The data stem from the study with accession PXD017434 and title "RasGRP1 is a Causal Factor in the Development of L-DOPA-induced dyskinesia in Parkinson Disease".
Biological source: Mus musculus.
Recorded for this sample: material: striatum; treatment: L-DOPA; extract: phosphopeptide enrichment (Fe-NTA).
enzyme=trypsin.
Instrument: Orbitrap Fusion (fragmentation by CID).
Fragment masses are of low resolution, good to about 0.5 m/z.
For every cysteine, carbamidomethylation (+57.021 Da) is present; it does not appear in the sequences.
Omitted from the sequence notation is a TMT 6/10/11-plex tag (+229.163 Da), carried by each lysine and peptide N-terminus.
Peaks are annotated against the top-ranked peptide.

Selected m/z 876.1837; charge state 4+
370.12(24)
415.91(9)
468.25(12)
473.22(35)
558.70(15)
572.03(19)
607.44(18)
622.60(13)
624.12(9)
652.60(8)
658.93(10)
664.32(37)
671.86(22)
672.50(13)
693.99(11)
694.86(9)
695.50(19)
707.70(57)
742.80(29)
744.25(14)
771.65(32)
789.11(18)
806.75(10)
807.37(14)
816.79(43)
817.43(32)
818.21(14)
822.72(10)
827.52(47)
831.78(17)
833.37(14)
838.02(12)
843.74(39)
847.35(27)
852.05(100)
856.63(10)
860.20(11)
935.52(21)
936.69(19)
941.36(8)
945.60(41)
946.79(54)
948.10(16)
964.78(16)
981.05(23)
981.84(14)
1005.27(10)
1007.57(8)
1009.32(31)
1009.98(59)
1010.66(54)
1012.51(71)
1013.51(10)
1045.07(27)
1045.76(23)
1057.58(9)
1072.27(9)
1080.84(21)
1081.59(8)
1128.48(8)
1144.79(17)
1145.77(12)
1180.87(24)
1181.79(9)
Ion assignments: 473.22 -> y2, 415.91 -> y3++, 695.50 -> y9++, 945.60 -> y14++, 981.05 -> y15++, 1009.98 -> y16++, 1045.07 -> y17++, 1080.84 -> y18++, 1180.87 -> y20++, 833.37 -> y21+++, 946.79 -> y24+++, 1012.51 -> y26+++, 468.25 -> b2, 664.32 -> b4, 572.03 -> b8++, 607.44 -> b9++, 671.86 -> b10++, 707.70 -> b11++, 742.80 -> b12++, 771.65 -> b13++, 806.75 -> b14++, 935.52 -> b16++, 1010.66 -> b26+++, 693.99 -> b12-H3PO4++, 822.72 -> b15-H3PO4++, 852.05 -> prec-H3PO4++++
Match: AS(+79.97)PVPEDHAEAAGAEQGGESTEGNAKPK
Certainty: 99%
Alternatives: n/a
Modified residues: phosphorylation on S2 | Mass error: +0.8 ppm | Backbone bonds with an ion: 14 of 27 | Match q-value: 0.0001 | Source protein: Opioid growth factor receptor-like protein 1 (Ogfrl1, Q8VE52) | Protein's organism: Mus musculus